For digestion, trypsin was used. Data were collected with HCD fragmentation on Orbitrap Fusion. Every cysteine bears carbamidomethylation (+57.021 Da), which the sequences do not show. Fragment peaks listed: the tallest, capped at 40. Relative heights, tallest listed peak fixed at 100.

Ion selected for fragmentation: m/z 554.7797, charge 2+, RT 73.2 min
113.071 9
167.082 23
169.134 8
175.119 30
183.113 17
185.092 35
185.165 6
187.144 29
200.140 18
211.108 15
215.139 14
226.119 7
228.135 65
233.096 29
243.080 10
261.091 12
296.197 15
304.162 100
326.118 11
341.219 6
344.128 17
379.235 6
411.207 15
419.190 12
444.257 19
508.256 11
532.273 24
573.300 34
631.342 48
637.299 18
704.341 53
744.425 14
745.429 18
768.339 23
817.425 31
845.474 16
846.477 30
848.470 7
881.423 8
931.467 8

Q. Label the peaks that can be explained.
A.
175.119	y1
200.140	a2
211.108	b2-17
228.135	b2
341.219	b3
444.257	y4-64
508.256	y4
573.300	y5-64
637.299	y5
704.341	y6-64
768.339	y6
817.425	y7-64
881.423	y7
931.467	y8-64

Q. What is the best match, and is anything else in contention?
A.
  LNIMESVM[Oxidation]R, probability 99%
Probably mixed in: EMTIVLDER (2+, m/z 553.28): b2 261.091, y2 304.162, y3 419.190, y4 532.273, y5 631.342, y6 744.425, y7 845.474